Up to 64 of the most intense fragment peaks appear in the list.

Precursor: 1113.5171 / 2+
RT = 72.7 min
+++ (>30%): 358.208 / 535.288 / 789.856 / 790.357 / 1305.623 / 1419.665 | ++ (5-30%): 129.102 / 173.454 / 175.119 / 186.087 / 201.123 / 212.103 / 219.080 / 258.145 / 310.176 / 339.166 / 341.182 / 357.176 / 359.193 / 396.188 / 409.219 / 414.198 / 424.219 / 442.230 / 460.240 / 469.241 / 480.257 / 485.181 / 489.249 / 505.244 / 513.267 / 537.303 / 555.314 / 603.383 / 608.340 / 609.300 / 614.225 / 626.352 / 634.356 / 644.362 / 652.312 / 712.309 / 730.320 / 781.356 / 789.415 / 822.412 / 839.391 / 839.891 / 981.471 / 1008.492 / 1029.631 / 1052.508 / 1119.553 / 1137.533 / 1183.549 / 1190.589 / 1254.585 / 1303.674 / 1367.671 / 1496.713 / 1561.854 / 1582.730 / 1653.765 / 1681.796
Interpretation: EVQGMNAELAMASLEFM[Oxidation]PNK (almost certain, 99%)
Modified residues: oxidation on M17 | Theoretical neutral mass: 2225.0167 Da | Matched intensity: 33% | Bonds covered: 13 of 19 | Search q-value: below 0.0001 | From protein: Large ribosomal subunit protein uL22 (rplV, A0AA86AN90) | Location: 22-41 | Taxon: Sulfurospirillum multivorans
Fragment annotation: y1-H2O (129.102) | a2 (201.123) | b3-H2O (339.166) | y3-NH3 (341.182) | b3 (357.176) | y3 (358.208) | b4-H2O (396.188) | b4 (414.198) | y4 (505.244) | y5 (652.312) | b7-H2O (712.309) | b7 (730.320) | y6 (781.356) | y8 (981.471) | y9 (1052.508) | y10-CH4SO (1119.553) | y10 (1183.549) | y11-CH4SO (1190.589) | y11 (1254.585) | y12-CH4SO (1303.674) | y12 (1367.671) | y13 (1496.713) | y15 (1681.796)
Further peaks fit a co-eluting peptide: SGITTLAYNPAEWNVEAYAR (2+), giving y1 (175.119) | b3 (258.145) | b4 (359.193) | y3 (409.219) | b5 (460.240) | y4 (480.257) | y5 (609.300) | b7 (644.362) | y7 (822.412) | y8 (1008.492) | y9 (1137.533) | y11 (1305.623) | y12 (1419.665) | y13 (1582.730) | y14 (1653.765)

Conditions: Species in the dataset: Sulfurospirillum multivorans and Sulfurospirillum cavolei NBRC 109482. The enzyme used for digestion was trypsin. Instrument: Orbitrap Fusion; fragmentation: HCD.